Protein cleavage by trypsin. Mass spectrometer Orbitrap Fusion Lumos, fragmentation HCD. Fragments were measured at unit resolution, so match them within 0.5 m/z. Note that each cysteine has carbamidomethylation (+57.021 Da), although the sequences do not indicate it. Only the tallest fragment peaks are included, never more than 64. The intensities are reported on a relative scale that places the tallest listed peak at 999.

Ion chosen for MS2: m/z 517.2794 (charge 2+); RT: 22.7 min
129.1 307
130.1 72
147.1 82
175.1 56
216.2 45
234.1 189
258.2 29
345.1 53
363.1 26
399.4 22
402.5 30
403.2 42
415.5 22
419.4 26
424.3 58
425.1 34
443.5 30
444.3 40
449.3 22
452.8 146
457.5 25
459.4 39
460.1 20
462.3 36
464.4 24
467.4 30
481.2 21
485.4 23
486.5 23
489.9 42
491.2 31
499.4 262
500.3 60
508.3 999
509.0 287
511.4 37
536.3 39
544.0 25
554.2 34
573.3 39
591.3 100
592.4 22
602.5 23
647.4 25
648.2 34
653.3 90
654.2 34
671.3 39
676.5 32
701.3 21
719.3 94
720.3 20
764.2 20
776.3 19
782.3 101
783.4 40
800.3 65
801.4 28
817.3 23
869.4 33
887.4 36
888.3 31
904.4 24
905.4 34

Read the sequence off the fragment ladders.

The precursor at m/z 517.2794 with charge 2+ has a neutral mass of 1032.544 Da.

y fragments, read from the C-terminus, starting with one water and one proton (19.018):
y1 147.1: +128.1 = K/Q
y2 234.1: +87.0 = S
y3 363.1: +129.0 = E
y4 462.3: +99.2 = V
y5 591.3: +129.0 = E
y6 719.3: +128.0 = K/Q
y8 904.4: +185.1 = possibly A + N, or G + K/Q
Final y -> MH+: 129.2 = E

b ions, from the N-terminus, starting at a proton (1.007):
b? 671.3: +670.3 = an unresolved gap
b? 800.3: +129.0 = E
Taking water and the last b ion from MH+ leaves 215.2 = possibly K/Q + S, or N + T

The steps fix E[185.1](K/Q)EVES(K/Q), where a mass stands for residues that they leave open.

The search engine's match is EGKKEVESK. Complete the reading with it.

- GK: calculated 185.116, observed 185.1
Total: 1032.545 Da calculated, 1032.544 Da from the precursor.

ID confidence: high, 99%
Peak annotations: 508.3 [parent-H2O^2], 129.1 [y1-H2O], 234.1 [y2], 452.8 [y8^2], 782.3 [b7-H2O], 591.3 [y5], 719.3 [y6], 653.3 [b6-H2O], 147.1 [y1], 800.3 [b7], 345.1 [y3-H2O], 671.3 [b6], 573.3 [y5-H2O], 462.3 [y4], 654.2 [b6-H2O+i], 554.2 [b5-H2O], 869.4 [b8-H2O], 801.4 [b7+i], 363.1 [y3], 904.4 [y8], 592.4 [y5+i], 701.3 [y6-H2O], 720.3 [y6+i]